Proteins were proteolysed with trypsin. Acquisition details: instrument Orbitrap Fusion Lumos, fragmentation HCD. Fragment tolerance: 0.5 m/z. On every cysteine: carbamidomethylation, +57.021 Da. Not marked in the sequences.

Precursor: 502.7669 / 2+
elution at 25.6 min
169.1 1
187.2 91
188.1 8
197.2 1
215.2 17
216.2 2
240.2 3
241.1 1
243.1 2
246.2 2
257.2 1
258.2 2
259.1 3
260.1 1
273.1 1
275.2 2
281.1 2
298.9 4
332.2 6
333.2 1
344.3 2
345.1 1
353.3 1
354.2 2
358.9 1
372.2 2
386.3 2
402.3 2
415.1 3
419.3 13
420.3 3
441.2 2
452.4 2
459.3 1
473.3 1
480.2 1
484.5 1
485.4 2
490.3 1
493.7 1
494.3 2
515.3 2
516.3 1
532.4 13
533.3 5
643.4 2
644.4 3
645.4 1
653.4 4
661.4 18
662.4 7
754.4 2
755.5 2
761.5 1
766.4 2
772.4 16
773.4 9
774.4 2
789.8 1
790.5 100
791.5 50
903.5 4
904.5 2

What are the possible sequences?
1. TIEELSGQK [99%]

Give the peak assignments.
187.2: a2
215.2: b2
275.2: y2
332.2: y3
344.3: b3
419.3: y4
420.3: y4 M+1
515.3: y5-17
532.4: y5
533.3: y5 M+1
643.4: y6-18
644.4: y6-17
645.4: y6-17 M+1
661.4: y6
662.4: y6 M+1
772.4: y7-18
790.5: y7
791.5: y7 M+1
903.5: y8
904.5: y8 M+1

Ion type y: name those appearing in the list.
y2, y3, y4, y5, y6, y7 and y8.

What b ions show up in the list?
b2 and b3.